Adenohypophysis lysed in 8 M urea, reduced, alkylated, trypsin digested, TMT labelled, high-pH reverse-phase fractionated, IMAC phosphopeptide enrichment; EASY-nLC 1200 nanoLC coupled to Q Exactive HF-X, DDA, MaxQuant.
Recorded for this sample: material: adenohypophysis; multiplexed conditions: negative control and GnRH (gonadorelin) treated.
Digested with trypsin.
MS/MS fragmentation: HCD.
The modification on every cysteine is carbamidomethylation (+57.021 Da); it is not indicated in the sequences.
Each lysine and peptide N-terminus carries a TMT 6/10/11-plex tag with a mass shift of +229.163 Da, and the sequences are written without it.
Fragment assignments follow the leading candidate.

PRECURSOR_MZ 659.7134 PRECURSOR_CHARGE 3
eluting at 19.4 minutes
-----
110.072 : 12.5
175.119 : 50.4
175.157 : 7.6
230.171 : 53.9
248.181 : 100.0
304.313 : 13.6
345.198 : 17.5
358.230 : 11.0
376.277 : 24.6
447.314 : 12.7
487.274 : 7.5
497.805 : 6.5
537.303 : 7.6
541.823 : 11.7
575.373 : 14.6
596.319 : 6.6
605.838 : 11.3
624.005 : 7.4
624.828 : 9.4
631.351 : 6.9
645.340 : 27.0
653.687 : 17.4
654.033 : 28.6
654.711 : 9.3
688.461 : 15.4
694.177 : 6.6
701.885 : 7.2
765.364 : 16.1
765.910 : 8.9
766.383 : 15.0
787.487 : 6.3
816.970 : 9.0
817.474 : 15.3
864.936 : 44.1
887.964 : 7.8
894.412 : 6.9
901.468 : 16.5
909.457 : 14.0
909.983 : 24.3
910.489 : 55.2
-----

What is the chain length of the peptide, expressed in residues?
11 amino acid residues.

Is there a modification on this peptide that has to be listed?
No, there is none to report.

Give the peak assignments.
376.28: y1, 447.31: y2, 575.37: y3, 688.46: y4, 816.97: y10 2+, 345.20: b1, 537.30: b5 2+, 645.34: b7 2+, 701.89: b8 2+, 765.91: b9 2+, 654.03: p-NH3 3+, 230.17: whole tag, 817.47: y10 2+ isotope

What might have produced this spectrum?
DKEQNSELQAK
Estimated confidence: very strong

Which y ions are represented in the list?
y1, y2, y3, y4 and y10.

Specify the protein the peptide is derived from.
Periplakin (Ppl, A6K4P2), residues 185 to 195.

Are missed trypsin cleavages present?
n = 1; after K2.